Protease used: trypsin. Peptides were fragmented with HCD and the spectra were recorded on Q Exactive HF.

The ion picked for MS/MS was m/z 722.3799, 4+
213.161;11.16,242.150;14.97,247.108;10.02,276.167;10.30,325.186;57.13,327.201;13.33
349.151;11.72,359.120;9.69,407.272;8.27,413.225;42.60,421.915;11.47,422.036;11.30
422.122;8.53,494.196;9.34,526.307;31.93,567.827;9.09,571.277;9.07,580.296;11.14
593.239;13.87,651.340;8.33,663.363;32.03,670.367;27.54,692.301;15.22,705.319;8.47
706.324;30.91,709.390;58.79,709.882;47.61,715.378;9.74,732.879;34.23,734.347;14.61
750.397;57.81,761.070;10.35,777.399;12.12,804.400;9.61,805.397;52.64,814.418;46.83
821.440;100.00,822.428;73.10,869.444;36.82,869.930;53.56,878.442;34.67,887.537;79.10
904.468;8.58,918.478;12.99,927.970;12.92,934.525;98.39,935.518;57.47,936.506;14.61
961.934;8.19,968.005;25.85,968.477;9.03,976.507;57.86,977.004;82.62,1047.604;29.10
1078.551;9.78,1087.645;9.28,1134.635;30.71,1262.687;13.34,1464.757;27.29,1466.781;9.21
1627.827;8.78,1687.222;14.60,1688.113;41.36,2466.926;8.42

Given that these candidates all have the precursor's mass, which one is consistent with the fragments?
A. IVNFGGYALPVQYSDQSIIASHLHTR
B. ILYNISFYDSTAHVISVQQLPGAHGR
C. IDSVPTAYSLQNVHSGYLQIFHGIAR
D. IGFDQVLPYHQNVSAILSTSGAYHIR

Option A. Tally of matched b and y ions: 22 for A, 2 for B, 0 for C and 1 for D.

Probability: 0.99
Fragment annotation:
y7: 821.440
y8: 934.525
y17 2+ isotope: 977.004
b8: 822.428
y17 2+: 976.507
y6: 750.397
int(PVQ): 325.186
y15-NH3 2+: 869.930
b8-NH3: 805.397
y14 2+: 814.418
y3: 413.225
y15-H2O 2+: 869.444
y15 2+: 878.442
y13 2+: 732.879
y5: 663.363
y4: 526.307
y10: 1134.635
y9: 1047.604
y13: 1464.757
y17-NH3 2+: 968.005
b7-NH3: 734.347
y11: 1262.687
b3: 327.201
b9-NH3: 918.478
y16 2+: 927.970
int(GGYA): 349.151
b2: 213.161
y2: 276.167
b8-H2O: 804.400
y10 2+: 567.827
b6-NH3: 571.277
y14: 1627.827
y17 3+: 651.340